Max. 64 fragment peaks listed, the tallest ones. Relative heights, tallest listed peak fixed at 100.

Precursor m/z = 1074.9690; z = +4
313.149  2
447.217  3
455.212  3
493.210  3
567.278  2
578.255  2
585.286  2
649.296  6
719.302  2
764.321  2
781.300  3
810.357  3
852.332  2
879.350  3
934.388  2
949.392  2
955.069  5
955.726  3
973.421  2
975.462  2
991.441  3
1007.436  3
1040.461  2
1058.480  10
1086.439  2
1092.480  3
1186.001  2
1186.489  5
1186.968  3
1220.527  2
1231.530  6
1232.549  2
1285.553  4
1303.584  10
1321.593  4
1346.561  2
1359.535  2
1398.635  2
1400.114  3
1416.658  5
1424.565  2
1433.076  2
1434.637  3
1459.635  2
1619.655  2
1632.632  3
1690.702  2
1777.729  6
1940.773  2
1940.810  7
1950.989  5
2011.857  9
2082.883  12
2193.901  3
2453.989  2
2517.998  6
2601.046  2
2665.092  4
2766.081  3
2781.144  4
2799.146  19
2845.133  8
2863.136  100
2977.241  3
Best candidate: SGTPELDQYTQTIPTFM[Oxidation]C[Carbamidomethyl]QAAYSAC[Carbamidomethyl]IDSHKDDAMGQDK
Chance of being right: 99%
Lower-ranked matches: none in contention
Modified residues: oxidation on M17, carbamidomethylation on C18 and carbamidomethylation on C25 | Intensity explained: 72% | Backbone bonds with an ion: 25 of 37 | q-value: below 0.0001 | Precursor neutral mass: 4295.847 Da
Peak assignments:
y4 447.217
y5 578.255
y6 649.296
y7 764.321
y8 879.350
y9 1007.436
y11 1231.530
y12 1346.561
y13 1459.635
y14 1619.655
y14^2 810.357
y15 1690.702
y16 1777.729
y17 1940.810
y18 2011.857
y19 2082.883
y21^2 1186.001
y22 2517.998
y23 2665.092
y24 2766.081
y25 2863.136
y25^3 955.069
b6 585.286
b9 991.441
b10 1092.480
b11 1220.527
b12 1321.593
y20-NH3 2193.901
y22-CH4SO 2453.989
y25-H2O 2845.133
b6-H2O 567.278
b9-H2O 973.421
b12-H2O 1303.584
b13-H2O 1416.658
int. PELD 455.212
int. PTFM[Oxidation] 493.210
int. PTFM[Oxidation]C[Carbamidomethyl]Q 781.300

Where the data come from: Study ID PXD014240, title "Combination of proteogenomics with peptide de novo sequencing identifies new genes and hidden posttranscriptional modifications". Organism of origin: Sordaria macrospora. Sample details: strain: R19027 (wild type); genotype: wild type; genome: PRJNA391581; material: mycelium; time: 7 days; medium: BMM liquid medium; method: trypsin digestion, pH 8. Peptides were generated by digestion with trypsin.